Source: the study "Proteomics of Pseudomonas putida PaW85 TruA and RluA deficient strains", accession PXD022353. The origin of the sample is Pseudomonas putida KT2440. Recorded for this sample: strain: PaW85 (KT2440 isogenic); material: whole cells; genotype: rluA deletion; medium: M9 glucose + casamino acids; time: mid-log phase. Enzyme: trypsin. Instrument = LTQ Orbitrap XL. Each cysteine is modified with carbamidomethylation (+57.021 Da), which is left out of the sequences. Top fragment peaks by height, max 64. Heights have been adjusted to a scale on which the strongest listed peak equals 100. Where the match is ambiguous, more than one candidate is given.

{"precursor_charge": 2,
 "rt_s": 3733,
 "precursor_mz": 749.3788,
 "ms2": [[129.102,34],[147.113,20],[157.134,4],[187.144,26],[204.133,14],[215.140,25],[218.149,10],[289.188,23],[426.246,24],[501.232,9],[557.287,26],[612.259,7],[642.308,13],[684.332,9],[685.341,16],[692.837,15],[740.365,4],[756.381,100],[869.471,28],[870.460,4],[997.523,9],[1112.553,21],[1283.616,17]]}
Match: LTGNDQIAQMHAAK (99%)
Chemical formula: C62H104N20O21S
Explained intensity: 95%
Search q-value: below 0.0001
Explained peaks: y1 = 147.113, y2 = 218.149, y3 = 289.188, y4 = 426.246, y5 = 557.287, y6 = 685.341, y7 = 756.381, y8 = 869.471, y9 = 997.523, y10 = 1112.553, y12 = 1283.616, y12 2+ = 642.308, y13 2+ = 692.837, b2 = 215.140, b5 = 501.232, y1-H2O = 129.102, y13-NH3 2+ = 684.332, b6-NH3 = 612.259, a2 = 187.144, precursor-H2O 2+ = 740.365